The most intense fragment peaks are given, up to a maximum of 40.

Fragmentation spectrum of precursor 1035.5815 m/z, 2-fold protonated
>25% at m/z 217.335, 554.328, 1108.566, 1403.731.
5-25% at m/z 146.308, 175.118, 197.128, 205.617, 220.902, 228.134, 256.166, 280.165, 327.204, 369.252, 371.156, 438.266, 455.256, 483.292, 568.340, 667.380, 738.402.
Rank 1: AIAIAAGVPVVPGTDAPITSLH - 0.90
Theoretical neutral mass: 2069.1521 Da
Precursor mass error: -1.8 ppm
Matched intensity: 45%
Backbone bonds with an ion: 7 of 21
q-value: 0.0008
Taxon: Homo sapiens
Labelled peaks:
228.134  int AGV
256.166  b3
327.204  int AIAA
369.252  b4
371.156  int PGTD
568.340  b7
667.380  y6
738.402  y7
1108.566  y11
1403.731  y14

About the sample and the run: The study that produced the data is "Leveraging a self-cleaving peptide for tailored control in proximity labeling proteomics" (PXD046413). organism=Homo sapiens. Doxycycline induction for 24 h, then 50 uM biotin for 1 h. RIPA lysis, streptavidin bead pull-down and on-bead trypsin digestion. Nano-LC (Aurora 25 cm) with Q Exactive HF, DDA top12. Recorded for this sample: material: cells; extract: streptavidin pull-down of biotinylated proteins. Digestion was done with trypsin. Instrument of acquisition: Q Exactive HF. These are deconvoluted peaks, so an ion of higher charge, the precursor included, can appear at its 1+ m/z.